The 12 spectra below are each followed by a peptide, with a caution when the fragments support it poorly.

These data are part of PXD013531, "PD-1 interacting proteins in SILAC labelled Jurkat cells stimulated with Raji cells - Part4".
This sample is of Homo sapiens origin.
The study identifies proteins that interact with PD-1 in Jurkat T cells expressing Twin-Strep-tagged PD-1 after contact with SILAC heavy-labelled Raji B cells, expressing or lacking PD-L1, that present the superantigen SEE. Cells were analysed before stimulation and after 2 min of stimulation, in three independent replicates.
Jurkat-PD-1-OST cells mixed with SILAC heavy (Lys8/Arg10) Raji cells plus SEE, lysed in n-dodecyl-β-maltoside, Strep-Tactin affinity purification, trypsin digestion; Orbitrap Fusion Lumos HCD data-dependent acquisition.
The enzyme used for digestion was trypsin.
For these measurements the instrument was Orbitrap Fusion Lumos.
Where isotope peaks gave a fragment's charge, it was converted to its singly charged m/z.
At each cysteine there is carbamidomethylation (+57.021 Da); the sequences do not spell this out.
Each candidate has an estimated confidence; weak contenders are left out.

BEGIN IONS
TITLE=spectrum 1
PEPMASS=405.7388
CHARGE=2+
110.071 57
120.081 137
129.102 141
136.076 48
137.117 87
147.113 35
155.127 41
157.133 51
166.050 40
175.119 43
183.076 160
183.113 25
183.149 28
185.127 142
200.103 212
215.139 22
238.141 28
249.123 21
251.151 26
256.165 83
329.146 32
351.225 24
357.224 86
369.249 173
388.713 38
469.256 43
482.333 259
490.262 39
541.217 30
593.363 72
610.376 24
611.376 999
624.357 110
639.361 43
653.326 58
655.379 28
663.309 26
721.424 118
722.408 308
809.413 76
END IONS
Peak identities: [(185.13, "y1"), (256.17, "y2"), (369.25, "y3"), (482.33, "y4"), (611.38, "y5"), (200.10, "b2"), (329.15, "b3"), (593.36, "y5-H2O"), (721.42, "y6-H2O"), (722.41, "y6-NH3"), (183.08, "b2-NH3")]
Peptide candidates:
1. AQEILAR(+10) [99%]
Mods: a heavy SILAC label on R7
Mass error: -0.5 ppm
Precursor neutral mass: 809.463 Da

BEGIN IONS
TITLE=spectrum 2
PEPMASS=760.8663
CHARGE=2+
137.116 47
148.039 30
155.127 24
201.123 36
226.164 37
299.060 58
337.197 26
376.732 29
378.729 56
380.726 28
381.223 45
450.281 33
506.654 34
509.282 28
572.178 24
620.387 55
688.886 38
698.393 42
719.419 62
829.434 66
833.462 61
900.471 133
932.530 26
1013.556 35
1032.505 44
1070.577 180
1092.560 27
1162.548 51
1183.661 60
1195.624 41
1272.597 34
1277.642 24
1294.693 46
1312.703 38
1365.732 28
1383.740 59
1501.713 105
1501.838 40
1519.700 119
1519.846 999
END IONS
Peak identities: [(155.13, "y1"), (381.22, "y3"), (509.28, "y5"), (719.42, "y7"), (833.46, "y8"), (932.53, "y9"), (1092.56, "y10"), (1277.64, "y12"), (137.12, "y1-H2O"), (572.18, "b5-NH3")]
Peptide candidates:
1. QDANCVNPLGAPEK(+8) [90%]
Mods: a heavy SILAC label on K14
Mass error: +0.0 ppm
Precursor neutral mass: 1519.718 Da

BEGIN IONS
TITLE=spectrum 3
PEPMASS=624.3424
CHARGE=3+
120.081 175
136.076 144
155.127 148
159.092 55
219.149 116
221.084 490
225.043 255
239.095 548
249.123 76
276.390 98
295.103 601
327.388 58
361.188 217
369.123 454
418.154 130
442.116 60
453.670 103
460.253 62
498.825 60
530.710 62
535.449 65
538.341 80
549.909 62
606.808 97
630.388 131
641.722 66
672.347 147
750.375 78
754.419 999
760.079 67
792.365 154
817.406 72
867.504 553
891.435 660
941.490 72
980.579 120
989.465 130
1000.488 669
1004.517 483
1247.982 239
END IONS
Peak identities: [(155.13, "y1"), (538.34, "y5"), (754.42, "y7"), (867.50, "y8"), (980.58, "y9"), (792.37, "b6"), (891.44, "b7"), (1004.52, "b8"), (136.08, "Y immonium")]
Peptide candidates:
1. YK(+8)EEYAVLISEAQAIK(+8) [90%]
Mods: a heavy SILAC label on K2 and a heavy SILAC label on K16
Mass error: -0.3 ppm
Precursor neutral mass: 1870.005 Da

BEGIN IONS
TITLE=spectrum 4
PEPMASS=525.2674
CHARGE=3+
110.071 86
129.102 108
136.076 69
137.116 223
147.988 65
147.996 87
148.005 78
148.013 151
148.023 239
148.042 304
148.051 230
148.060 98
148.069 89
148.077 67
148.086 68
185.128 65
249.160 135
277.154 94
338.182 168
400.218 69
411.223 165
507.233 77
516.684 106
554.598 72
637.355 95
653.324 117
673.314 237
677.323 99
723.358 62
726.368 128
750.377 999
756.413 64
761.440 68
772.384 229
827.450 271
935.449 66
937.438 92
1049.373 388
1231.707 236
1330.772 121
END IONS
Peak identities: [(185.13, "y1"), (411.22, "y3"), (677.32, "y5"), (937.44, "y7"), (637.36, "b5"), (110.07, "H immonium"), (136.08, "Y immonium")]
Peptide candidates:
1. LIER(+10)DPYEHPER(+10) [60%]
Precursor neutral mass: 1572.780 Da

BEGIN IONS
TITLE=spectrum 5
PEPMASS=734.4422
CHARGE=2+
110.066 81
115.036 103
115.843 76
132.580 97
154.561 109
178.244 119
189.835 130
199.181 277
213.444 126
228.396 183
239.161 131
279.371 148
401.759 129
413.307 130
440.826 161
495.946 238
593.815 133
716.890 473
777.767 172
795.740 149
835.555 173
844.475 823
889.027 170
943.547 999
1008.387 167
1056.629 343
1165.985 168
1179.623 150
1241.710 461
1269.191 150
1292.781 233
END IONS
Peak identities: [(844.48, "y8"), (943.55, "y9"), (1056.63, "y10"), (1241.71, "y12"), (199.18, "a2")]
Peptide candidates:
1. LIGQIVSSITASLR(+10) [90%]
Mods: a heavy SILAC label on R14
Mass error: +0.2 ppm
Precursor neutral mass: 1466.870 Da

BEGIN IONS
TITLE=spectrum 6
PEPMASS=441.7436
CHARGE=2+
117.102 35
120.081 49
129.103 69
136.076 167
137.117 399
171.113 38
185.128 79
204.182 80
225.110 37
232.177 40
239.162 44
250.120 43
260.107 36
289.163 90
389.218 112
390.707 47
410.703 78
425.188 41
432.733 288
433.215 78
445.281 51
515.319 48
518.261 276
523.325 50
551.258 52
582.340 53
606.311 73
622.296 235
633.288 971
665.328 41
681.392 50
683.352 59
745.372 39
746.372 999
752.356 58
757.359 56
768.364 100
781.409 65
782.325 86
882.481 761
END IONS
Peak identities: [(185.13, "y1"), (389.22, "y3"), (518.26, "y4"), (633.29, "y5"), (746.37, "y6"), (882.48, "prec"), (120.08, "F immonium")]
Peptide candidates:
1. K(+8)LDEFGR(+10) [99%]
Mods: a heavy SILAC label on K1 and a heavy SILAC label on R7
Mass error: +0.1 ppm
Precursor neutral mass: 881.473 Da

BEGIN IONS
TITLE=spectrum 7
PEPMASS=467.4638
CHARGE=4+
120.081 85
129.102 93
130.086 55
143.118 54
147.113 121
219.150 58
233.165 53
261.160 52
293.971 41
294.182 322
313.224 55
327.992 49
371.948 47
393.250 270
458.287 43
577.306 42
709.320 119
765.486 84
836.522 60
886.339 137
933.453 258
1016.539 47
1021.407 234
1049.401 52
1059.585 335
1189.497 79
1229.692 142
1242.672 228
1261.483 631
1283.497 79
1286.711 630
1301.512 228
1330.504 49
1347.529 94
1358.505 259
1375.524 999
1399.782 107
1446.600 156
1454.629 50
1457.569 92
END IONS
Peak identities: no ion series assigned
Peptide candidates: none found
Precursor neutral mass: 1865.826 Da

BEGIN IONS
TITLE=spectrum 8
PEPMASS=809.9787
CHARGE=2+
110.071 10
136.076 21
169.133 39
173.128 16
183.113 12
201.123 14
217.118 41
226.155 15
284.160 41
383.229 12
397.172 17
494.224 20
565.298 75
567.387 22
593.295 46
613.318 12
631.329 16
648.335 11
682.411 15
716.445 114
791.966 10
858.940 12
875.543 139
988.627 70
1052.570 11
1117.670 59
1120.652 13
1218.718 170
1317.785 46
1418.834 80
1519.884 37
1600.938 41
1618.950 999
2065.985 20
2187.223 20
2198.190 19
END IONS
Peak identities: [(567.39, "y5"), (682.41, "y6"), (875.54, "y8"), (988.63, "y9"), (1117.67, "y10"), (1218.72, "y11"), (1317.79, "y12"), (1418.83, "y13"), (1519.88, "y14"), (201.12, "b2"), (631.33, "b6"), (1052.57, "b10"), (183.11, "b2-H2O"), (284.16, "b3-H2O"), (383.23, "b4-H2O"), (613.32, "b6-H2O"), (173.13, "a2"), (1618.95, "prec")]
Peptide candidates:
1. VTTVTEIGK(+8)DVIGLR(+10) [99%]
Mods: a heavy SILAC label on K9 and a heavy SILAC label on R15
Mass error: +0.5 ppm
Precursor neutral mass: 1617.943 Da

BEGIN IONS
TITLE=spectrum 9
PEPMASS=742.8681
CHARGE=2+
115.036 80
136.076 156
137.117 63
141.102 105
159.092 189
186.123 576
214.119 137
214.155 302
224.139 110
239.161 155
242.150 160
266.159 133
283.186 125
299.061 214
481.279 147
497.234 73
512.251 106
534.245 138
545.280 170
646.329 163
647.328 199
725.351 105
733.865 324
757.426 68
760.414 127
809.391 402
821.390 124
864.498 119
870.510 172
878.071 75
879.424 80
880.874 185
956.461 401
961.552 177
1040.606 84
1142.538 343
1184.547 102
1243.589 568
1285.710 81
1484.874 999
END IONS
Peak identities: [(283.19, "y2"), (545.28, "y4"), (646.33, "y5"), (809.39, "y6"), (956.46, "y7"), (1142.54, "y8"), (1243.59, "y9"), (242.15, "b2"), (137.12, "y1-H2O"), (266.16, "y2-NH3"), (224.14, "b2-H2O"), (512.25, "b4-NH3"), (821.39, "b6-H2O"), (1184.55, "b9-H2O"), (214.16, "a2"), (733.87, "prec-H2O^2"), (136.08, "Y immonium"), (159.09, "W immonium")]
Peptide candidates:
1. QLTWFYTFDQK(+8) [99%]
Mods: a heavy SILAC label on K11
Mass error: -0.7 ppm
Precursor neutral mass: 1483.722 Da

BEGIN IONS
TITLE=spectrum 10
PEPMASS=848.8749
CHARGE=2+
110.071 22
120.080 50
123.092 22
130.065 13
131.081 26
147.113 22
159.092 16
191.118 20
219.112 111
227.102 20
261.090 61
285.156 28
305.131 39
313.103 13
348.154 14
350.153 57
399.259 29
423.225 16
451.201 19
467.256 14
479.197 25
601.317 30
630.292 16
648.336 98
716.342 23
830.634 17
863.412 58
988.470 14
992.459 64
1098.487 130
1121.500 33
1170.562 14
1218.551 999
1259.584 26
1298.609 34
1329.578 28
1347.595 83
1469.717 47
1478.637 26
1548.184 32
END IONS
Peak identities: [(399.26, "y3"), (601.32, "y5"), (716.34, "y6"), (863.41, "y7"), (992.46, "y8"), (1121.50, "y9"), (1218.55, "y10"), (1347.60, "y11"), (1478.64, "y12"), (219.11, "b2"), (350.15, "b3"), (479.20, "b4"), (1329.58, "y11-H2O"), (191.12, "a2"), (451.20, "a4"), (227.10, "int EP"), (261.09, "int ME"), (120.08, "F immonium")]
Peptide candidates:
1. FAMEPEEFDSDTLR(+10) [99%]
Mods: a heavy SILAC label on R14
Mass error: +1.6 ppm
Precursor neutral mass: 1695.735 Da

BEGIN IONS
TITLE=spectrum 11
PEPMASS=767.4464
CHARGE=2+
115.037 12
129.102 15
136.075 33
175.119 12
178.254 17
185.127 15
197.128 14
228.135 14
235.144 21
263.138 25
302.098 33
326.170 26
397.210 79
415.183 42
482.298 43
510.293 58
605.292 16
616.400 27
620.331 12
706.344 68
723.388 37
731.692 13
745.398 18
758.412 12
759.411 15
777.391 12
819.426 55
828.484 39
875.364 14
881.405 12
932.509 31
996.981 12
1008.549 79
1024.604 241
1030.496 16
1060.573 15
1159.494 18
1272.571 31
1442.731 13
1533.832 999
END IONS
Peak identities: [(616.40, "y5"), (828.48, "y7"), (1024.60, "y9"), (397.21, "b4"), (510.29, "b5"), (482.30, "a5")]
Peptide candidates:
1. APLDIPVPDPVK(+8)EK(+8) [30%]
Precursor neutral mass: 1532.878 Da

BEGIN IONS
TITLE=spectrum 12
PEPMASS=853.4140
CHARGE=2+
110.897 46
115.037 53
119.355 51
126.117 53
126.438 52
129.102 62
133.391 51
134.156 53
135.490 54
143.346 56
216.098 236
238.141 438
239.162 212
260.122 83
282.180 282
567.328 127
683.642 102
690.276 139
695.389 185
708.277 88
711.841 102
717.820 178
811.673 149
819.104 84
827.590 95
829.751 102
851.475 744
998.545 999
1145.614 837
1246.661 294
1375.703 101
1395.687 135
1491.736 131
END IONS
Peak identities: [(282.18, "y2"), (567.33, "y4"), (695.39, "y5"), (851.48, "y7"), (998.55, "y8"), (1145.61, "y9"), (1246.66, "y10"), (1375.70, "y11"), (216.10, "b2"), (708.28, "b6"), (690.28, "b6-H2O")]
Peptide candidates:
1. NTDETFFGVQWVR(+10)P [99%]
Mods: a heavy SILAC label on R13
Mass error: -0.1 ppm
Precursor neutral mass: 1704.813 Da